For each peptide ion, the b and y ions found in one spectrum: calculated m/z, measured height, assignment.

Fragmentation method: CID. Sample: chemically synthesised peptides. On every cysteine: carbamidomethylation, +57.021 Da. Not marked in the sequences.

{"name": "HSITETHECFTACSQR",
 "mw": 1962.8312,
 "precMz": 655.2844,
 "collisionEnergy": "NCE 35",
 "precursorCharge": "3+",
 "mz": [225.098, 275.624, 303.178, 311.142, 338.182, 390.210, 403.693, 435.200, 439.230, 468.215, 515.216, 548.230, 550.240, 568.273, 579.737, 621.277, 621.764, 648.266, 669.320, 672.288, 698.790, 707.806, 722.325, 763.312, 787.822, 806.379, 813.835, 831.338, 869.393, 870.377, 895.367, 913.893, 935.422, 1029.424, 1095.452, 1158.467, 1242.521, 1295.526, 1343.568, 1396.573, 1414.606, 1525.616],
 "intensity": [0.101, 0.004, 0.014, 0.004, 0.026, 0.118, 0.083, 0.010, 0.007, 0.161, 0.021, 0.180, 0.392, 0.186, 0.095, 0.287, 0.287, 0.058, 0.050, 0.060, 1.000, 0.035, 0.315, 0.038, 0.022, 0.062, 0.258, 0.017, 0.260, 0.800, 0.033, 0.968, 0.019, 0.302, 0.005, 0.167, 0.005, 0.016, 0.001, 0.007, 0.001, 0.001],
 "label": ["b2", "y4 2+", "y2", "y5 2+", "b3", "y3", "b7 2+", "y7 2+", "b4", "b8 2+", "y8 2+", "b9 2+", "y4", "b5", "y9 2+", "y5", "b10 2+", "y10 2+", "b6", "b11 2+", "y11 2+", "b12 2+", "y6", "y12 2+", "b13 2+", "b7", "y13 2+", "b14 2+", "y7", "y14 2+", "b15 2+", "y15 2+", "b8", "y8", "b9", "y9", "b10", "y10", "b11", "y11", "b12", "y12"]}

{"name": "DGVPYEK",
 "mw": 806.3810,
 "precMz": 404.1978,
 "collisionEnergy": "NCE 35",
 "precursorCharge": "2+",
 "mz": [147.113, 173.056, 268.639, 272.124, 276.155, 318.174, 346.684, 369.177, 439.219, 532.240, 536.271, 635.340, 661.283, 692.361],
 "intensity": [0.009, 0.029, 0.066, 0.423, 0.003, 0.016, 0.002, 0.004, 0.006, 0.002, 1.000, 0.030, 0.016, 0.001],
 "label": ["y1", "b2", "y4 2+", "b3", "y2", "y5 2+", "y6 2+", "b4", "y3", "b5", "y4", "y5", "b6", "y6"]}

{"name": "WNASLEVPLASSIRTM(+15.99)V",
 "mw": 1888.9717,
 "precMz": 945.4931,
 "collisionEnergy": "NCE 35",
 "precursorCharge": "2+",
 "mz": [265.122, 301.130, 366.169, 372.167, 459.199, 497.273, 522.270, 545.800, 572.283, 595.334, 635.354, 701.325, 722.387, 762.912, 795.432, 800.394, 809.419, 813.436, 852.453, 880.456, 897.446, 993.540, 1010.531, 1081.568, 1090.593, 1168.600, 1189.661, 1255.632, 1318.703, 1368.716, 1431.788, 1518.820, 1524.817, 1589.857, 1625.865],
 "intensity": [0.001, 0.013, 0.008, 0.017, 0.009, 0.004, 0.043, 0.005, 0.020, 0.006, 0.022, 0.034, 0.071, 0.007, 0.026, 0.173, 0.127, 0.010, 0.010, 0.132, 0.015, 0.022, 0.019, 0.055, 1.000, 0.024, 0.167, 0.008, 0.136, 0.016, 0.043, 0.033, 0.019, 0.024, 0.008],
 "label": ["y2", "b2", "y3", "b3", "b4", "y9 2+", "y4", "y10 2+", "b5", "y11 2+", "y5", "b6", "y6", "b14 2+", "y15 2+", "b7", "y7", "b15 2+", "y16 2+", "y8", "b8", "y9", "b9", "b10", "y10", "b11", "y11", "b12", "y12", "b13", "y13", "y14", "b14", "y15", "b15"]}

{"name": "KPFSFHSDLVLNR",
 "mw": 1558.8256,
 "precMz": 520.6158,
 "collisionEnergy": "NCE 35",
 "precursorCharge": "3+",
 "mz": [175.119, 187.115, 201.627, 226.155, 251.161, 289.162, 304.166, 372.695, 373.223, 402.246, 416.211, 460.255, 473.725, 477.262, 501.314, 530.267, 550.796, 579.801, 607.324, 614.398, 636.343, 667.846, 716.373, 729.425, 744.383, 816.457, 831.415, 946.442, 953.516, 1059.526, 1100.585, 1158.594, 1187.617],
 "intensity": [0.016, 0.005, 0.009, 0.019, 0.007, 0.030, 0.013, 0.155, 0.155, 0.198, 0.104, 0.016, 0.171, 0.026, 0.191, 0.096, 0.022, 0.151, 0.057, 0.142, 0.027, 0.132, 1.000, 0.100, 0.045, 0.147, 0.003, 0.005, 0.011, 0.002, 0.001, 0.001, 0.001],
 "label": ["y1", "b3 2+", "y3 2+", "b2", "y4 2+", "y2", "b5 2+", "b6 2+", "b3", "y3", "b7 2+", "b4", "b8 2+", "y8 2+", "y4", "b9 2+", "y9 2+", "b10 2+", "b5", "y5", "b11 2+", "y11 2+", "y12 2+", "y6", "b6", "y7", "b7", "b8", "y8", "b9", "y9", "b10", "y10"]}

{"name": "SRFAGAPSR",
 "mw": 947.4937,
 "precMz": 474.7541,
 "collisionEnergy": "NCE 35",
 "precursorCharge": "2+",
 "mz": [175.119, 215.624, 244.135, 244.140, 260.137, 262.151, 279.653, 295.656, 344.182, 353.188, 359.204, 387.698, 391.209, 430.241, 431.238, 462.246, 487.262, 519.267, 558.299, 590.305, 687.357, 705.368, 774.389],
 "intensity": [0.237, 0.002, 0.242, 0.242, 0.001, 0.018, 0.002, 0.007, 0.038, 0.009, 0.244, 0.012, 0.044, 0.094, 0.088, 0.071, 0.457, 0.064, 0.466, 0.841, 0.050, 1.000, 0.318],
 "label": ["y1", "y4 2+", "y5 2+", "b2", "b5 2+", "y2", "y6 2+", "b6 2+", "b7 2+", "y7 2+", "y3", "b8 2+", "b3", "y4", "y8 2+", "b4", "y5", "b5", "y6", "b6", "b7", "y7", "b8"]}

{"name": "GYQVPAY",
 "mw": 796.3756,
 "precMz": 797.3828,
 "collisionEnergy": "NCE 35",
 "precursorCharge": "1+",
 "mz": [253.118, 349.151, 350.171, 448.219, 449.239, 545.272, 577.298, 616.309],
 "intensity": [0.013, 0.422, 0.708, 1.000, 0.143, 0.061, 0.056, 0.294],
 "label": ["y2", "b3", "y3", "b4", "y4", "b5", "y5", "b6"]}

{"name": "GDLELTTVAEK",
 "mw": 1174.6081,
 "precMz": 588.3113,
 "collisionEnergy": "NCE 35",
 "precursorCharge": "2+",
 "mz": [173.056, 274.158, 276.155, 286.140, 347.193, 415.182, 445.745, 446.261, 502.287, 528.266, 547.309, 559.801, 629.314, 648.356, 730.362, 761.440, 829.430, 890.483, 900.467, 1003.567, 1029.510],
 "intensity": [0.004, 0.005, 0.086, 0.141, 0.374, 0.342, 0.012, 0.253, 0.495, 0.667, 0.485, 0.038, 0.330, 1.000, 0.114, 0.939, 0.207, 0.417, 0.119, 0.045, 0.168],
 "label": ["b2", "y5 2+", "y2", "b3", "y3", "b4", "y8 2+", "y4", "y9 2+", "b5", "y5", "y10 2+", "b6", "y6", "b7", "y7", "b8", "y8", "b9", "y9", "b10"]}

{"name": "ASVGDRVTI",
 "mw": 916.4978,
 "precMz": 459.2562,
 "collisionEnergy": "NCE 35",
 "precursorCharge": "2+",
 "mz": [132.102, 159.076, 233.150, 258.145, 293.651, 302.177, 315.166, 330.687, 332.218, 343.185, 380.222, 393.709, 423.738, 430.193, 488.319, 586.294, 603.346, 660.367, 685.363, 759.436, 786.410, 846.468],
 "intensity": [0.020, 0.077, 0.261, 0.027, 0.001, 0.014, 0.046, 0.004, 0.016, 0.009, 1.000, 0.126, 0.107, 0.051, 0.039, 0.038, 0.128, 0.777, 0.430, 0.236, 0.174, 0.013],
 "label": ["y1", "b2", "y2", "b3", "b6 2+", "y5 2+", "b4", "y6 2+", "y3", "b7 2+", "y7 2+", "b8 2+", "y8 2+", "b5", "y4", "b6", "y5", "y6", "b7", "y7", "b8", "y8"]}

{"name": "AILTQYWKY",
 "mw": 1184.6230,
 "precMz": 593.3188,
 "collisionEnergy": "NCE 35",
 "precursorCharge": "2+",
 "mz": [182.081, 185.128, 298.213, 310.176, 330.163, 394.192, 399.260, 496.255, 501.258, 527.319, 557.800, 659.319, 690.382, 787.377, 876.461, 888.425, 1001.509, 1004.556, 1114.593],
 "intensity": [0.304, 0.195, 0.287, 0.664, 0.022, 0.016, 0.182, 0.326, 0.691, 0.368, 0.037, 0.357, 0.282, 0.226, 1.000, 0.702, 0.797, 0.945, 0.004],
 "label": ["y1", "b2", "b3", "y2", "y4 2+", "y5 2+", "b4", "y3", "y7 2+", "b5", "y8 2+", "y4", "b6", "y5", "b7", "y6", "y7", "b8", "y8"]}

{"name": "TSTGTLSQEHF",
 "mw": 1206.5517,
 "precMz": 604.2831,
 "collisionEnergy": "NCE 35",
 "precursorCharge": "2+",
 "mz": [166.086, 189.087, 290.135, 303.145, 324.143, 347.156, 380.685, 431.209, 432.188, 448.204, 459.719, 510.243, 521.744, 553.759, 560.246, 561.288, 647.278, 648.320, 760.362, 776.378, 861.410, 905.421, 918.432, 1019.479, 1042.480, 1106.511],
 "intensity": [0.001, 0.052, 0.012, 0.073, 0.003, 0.023, 0.003, 0.030, 0.122, 0.051, 0.012, 0.926, 0.168, 0.086, 0.212, 0.164, 1.000, 0.282, 0.526, 0.050, 0.224, 0.030, 0.461, 0.407, 0.014, 0.010],
 "label": ["y1", "b2", "b3", "y2", "y5 2+", "b4", "y6 2+", "y7 2+", "y3", "b5", "y8 2+", "y9 2+", "b10 2+", "y10 2+", "y4", "b6", "y5", "b7", "y6", "b8", "y7", "b9", "y8", "y9", "b10", "y10"]}

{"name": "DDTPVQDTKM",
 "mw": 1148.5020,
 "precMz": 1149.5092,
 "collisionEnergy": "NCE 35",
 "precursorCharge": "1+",
 "mz": [332.109, 379.201, 429.162, 494.228, 528.230, 622.286, 656.289, 721.355, 771.316, 818.408, 872.363, 919.455, 1000.458, 1034.482],
 "intensity": [0.002, 0.024, 0.007, 0.057, 0.036, 0.103, 0.067, 0.020, 0.147, 0.422, 0.171, 1.000, 0.196, 0.575],
 "label": ["b3", "y3", "b4", "y4", "b5", "y5", "b6", "y6", "b7", "y7", "b8", "y8", "b9", "y9"]}